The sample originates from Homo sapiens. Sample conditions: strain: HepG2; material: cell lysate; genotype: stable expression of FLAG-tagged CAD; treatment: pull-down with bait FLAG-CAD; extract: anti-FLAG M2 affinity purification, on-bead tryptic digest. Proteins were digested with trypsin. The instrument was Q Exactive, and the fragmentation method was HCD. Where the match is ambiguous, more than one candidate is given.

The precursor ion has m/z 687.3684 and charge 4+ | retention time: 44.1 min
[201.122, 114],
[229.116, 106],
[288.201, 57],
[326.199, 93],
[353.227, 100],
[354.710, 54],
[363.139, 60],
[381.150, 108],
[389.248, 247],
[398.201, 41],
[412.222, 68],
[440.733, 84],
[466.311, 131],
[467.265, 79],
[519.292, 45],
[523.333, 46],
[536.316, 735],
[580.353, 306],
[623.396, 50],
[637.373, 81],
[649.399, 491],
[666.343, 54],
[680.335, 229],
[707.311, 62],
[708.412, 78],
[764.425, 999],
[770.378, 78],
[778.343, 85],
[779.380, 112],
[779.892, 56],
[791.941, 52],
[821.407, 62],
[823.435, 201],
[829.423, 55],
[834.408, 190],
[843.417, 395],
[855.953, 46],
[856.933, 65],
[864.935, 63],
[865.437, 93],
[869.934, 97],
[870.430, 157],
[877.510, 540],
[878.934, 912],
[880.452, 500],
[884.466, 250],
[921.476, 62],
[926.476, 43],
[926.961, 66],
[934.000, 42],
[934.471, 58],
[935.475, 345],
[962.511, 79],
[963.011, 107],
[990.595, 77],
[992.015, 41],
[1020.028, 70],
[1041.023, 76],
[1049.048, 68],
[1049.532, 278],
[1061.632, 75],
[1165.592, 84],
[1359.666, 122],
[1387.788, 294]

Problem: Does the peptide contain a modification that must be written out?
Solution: Yes. What should be reported: carbamidomethylation on H13.

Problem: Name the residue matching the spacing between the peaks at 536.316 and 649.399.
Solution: Gap: 113.083 | Match: leucine or isoleucine (L/I) | Residue mass: 113.084

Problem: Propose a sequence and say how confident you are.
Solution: RPVINAGDGVGEH[+57.0215]PTQALLDIFTIR (fairly high)

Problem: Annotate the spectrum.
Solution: 201.122 LD-CO internal; 229.116 LD internal; 288.201 y_2; 326.199 b_6²⁺; 353.227 b_3; 354.710 b_7²⁺; 363.139 GEH[+57.0215]-H2O internal; 381.150 GEH[+57.0215] internal; 389.248 y_3; 398.201 PTQA internal; 412.222 b_8²⁺; 440.733 b_9²⁺; 466.311 b_4; 519.292 y_4-NH3; 536.316 y_4; 580.353 b_5; 649.399 y_5; 680.335 b_13²⁺; 708.412 b_7; 764.425 y_6; 770.378 b_15-H2O²⁺; 779.380 b_15²⁺; 823.435 b_8; 834.408 b_16-H2O²⁺; 843.417 b_16²⁺; 855.953 y_14²⁺; 869.934 b_17-H2O²⁺; 870.430 b_17-H2O²⁺ iso1; 877.510 y_7; 878.934 b_17²⁺; 880.452 b_9; 884.466 y_15²⁺; 926.476 b_18-H2O²⁺; 926.961 b_18-NH3²⁺; 934.000 y_16²⁺; 935.475 b_18²⁺; 962.511 y_17²⁺; 963.011 y_17²⁺ iso1; 990.595 y_8; 992.015 b_19²⁺; 1020.028 y_18²⁺; 1041.023 b_20-NH3²⁺; 1049.532 b_20²⁺; 1061.632 y_9; 1165.592 b_12; 1359.666 b_13; 1387.788 y_12

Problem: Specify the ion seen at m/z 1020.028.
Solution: The ion at m/z 1020.028 is y_18²⁺, corresponding to the last 18 residues (DGVGEHPTQALLDIFTIR), charge 2+.

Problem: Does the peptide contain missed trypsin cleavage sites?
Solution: None.

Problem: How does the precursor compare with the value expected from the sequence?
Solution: Taking 687.3713 as the calculated m/z, the error equals -4.3 ppm.

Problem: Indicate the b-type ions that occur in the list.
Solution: b3, b4, b5, b6, b7, b8, b9, b12, b13, b15, b16, b17, b18, b19 and b20.